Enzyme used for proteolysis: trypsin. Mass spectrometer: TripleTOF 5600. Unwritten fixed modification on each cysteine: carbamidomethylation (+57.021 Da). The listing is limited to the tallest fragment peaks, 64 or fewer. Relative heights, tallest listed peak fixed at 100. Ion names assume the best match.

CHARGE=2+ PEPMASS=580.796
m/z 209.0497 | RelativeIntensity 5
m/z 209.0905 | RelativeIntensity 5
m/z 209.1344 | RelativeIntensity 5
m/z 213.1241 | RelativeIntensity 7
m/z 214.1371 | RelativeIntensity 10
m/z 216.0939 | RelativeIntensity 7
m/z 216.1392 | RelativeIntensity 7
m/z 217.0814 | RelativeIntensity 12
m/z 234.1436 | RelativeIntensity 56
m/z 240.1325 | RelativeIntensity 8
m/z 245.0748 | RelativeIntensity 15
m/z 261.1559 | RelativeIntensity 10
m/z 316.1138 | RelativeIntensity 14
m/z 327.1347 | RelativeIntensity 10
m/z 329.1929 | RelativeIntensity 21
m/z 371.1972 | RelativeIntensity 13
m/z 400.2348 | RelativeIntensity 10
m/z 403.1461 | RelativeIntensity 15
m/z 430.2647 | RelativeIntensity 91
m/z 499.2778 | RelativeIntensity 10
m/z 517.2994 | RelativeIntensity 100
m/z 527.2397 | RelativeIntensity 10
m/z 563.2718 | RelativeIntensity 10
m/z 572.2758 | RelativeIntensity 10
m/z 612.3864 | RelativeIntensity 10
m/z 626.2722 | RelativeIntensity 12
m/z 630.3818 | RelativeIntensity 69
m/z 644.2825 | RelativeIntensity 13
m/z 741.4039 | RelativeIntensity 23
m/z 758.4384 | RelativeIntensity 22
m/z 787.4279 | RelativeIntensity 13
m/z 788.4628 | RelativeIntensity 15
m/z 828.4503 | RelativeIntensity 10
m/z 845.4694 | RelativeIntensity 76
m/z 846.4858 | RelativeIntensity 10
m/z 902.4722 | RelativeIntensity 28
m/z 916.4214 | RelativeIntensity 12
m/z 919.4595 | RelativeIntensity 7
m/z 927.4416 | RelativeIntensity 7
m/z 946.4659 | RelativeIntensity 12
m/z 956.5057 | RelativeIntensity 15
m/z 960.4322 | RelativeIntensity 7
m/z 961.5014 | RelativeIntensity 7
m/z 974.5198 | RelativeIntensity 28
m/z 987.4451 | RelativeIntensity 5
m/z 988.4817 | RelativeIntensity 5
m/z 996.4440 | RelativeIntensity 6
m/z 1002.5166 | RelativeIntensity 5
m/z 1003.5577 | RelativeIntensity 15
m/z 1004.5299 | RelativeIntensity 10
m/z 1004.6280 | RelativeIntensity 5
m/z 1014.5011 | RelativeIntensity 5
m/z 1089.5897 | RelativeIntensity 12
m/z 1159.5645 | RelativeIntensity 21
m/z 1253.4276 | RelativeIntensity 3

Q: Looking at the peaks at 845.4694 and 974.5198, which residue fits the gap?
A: Gap: 129.0504 | Match: glutamate (E) | Residue mass: 129.0426

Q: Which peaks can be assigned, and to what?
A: 234.1436 y2; 430.2647 y4; 517.2994 y5; 630.3818 y6; 758.4384 y7; 845.4694 y8; 974.5198 y9; 316.1138 b3; 403.1461 b4; 644.2825 b6; 927.4416 b9; 741.4039 y7-NH3; 828.4503 y8-NH3; 956.5057 y9-H2O; 626.2722 b6-H2O; 572.2758 parent-NH3^2; 217.0814 int. ES; 245.0748 int. DE

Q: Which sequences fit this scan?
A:
1) ADESQLSPVSK 0.99

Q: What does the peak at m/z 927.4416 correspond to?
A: For m/z 927.4416, the assignment is b9: the first 9 residues (ADESQLSPV), charge 1+.

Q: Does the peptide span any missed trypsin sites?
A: Count: 0.